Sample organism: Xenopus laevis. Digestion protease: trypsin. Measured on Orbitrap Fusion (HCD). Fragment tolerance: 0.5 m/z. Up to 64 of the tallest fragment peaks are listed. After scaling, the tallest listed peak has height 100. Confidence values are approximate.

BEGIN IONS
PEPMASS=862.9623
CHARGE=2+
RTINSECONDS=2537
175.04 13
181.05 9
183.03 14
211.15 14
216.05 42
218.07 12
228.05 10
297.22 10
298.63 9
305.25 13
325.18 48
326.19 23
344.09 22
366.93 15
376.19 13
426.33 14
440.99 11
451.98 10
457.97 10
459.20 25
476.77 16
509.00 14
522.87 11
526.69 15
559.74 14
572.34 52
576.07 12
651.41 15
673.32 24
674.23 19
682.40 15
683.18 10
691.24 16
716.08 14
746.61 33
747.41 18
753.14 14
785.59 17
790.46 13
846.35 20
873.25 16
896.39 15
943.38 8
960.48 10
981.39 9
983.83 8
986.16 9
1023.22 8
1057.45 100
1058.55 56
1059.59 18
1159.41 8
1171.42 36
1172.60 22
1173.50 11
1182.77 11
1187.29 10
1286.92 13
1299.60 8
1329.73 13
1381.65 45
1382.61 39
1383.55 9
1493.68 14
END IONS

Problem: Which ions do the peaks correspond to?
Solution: 218.07 y2+ +AK | 376.19 y4+ +AS | 572.34 y6+ +PV | 673.32 y7+ +T | 960.48 y10+ +STV | 1057.45 y11+ +P | 1171.42 y12+ +N | 1381.65 y14+ +PL | 691.24 y14++ | 216.05 b2+ +SQ | 344.09 b3+ +Q | 440.99 b4+ +P | 943.38 y10-NH3+ | 1058.55 y11+ M+1 | 1172.60 y12+ M+1 | 1382.61 y14+ M+1

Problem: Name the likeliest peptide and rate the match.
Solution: SQQPLNPSTVTPVASAK, probability 99%